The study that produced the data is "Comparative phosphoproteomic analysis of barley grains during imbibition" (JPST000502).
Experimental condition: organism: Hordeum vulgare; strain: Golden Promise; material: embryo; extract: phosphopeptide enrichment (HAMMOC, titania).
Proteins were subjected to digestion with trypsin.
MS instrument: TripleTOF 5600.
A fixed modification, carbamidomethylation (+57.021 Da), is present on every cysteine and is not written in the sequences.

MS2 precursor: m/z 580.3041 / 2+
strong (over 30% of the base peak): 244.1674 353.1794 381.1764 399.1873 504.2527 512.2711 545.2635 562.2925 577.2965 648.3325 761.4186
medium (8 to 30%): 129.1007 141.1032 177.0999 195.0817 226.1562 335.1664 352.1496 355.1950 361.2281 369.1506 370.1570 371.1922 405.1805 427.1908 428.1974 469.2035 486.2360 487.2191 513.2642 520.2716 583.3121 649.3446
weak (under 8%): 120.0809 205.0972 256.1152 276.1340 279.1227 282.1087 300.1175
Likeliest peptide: [-17.0265]-QTSVLAGFEPK (very strong)
Modified residues: cyclisation to pyroglutamate on the N-terminus
Molecular formula: C53H82N12O17
Share of listed intensity explained: 58%
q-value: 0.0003
Observed mass: 1158.594 Da
What each peak is: 244.1674 y2; 520.2716 y4; 577.2965 y5; 648.3325 y6; 761.4186 y7; 300.1175 b3; 399.1873 b4; 512.2711 b5; 583.3121 b6; 129.1007 y1-H2O; 226.1562 y2-H2O; 355.1950 y3-H2O; 282.1087 b3-H2O; 381.1764 b4-H2O; 371.1922 a4; 205.0972 internal GF; 276.1340 internal AGF; 120.0809 Imm-F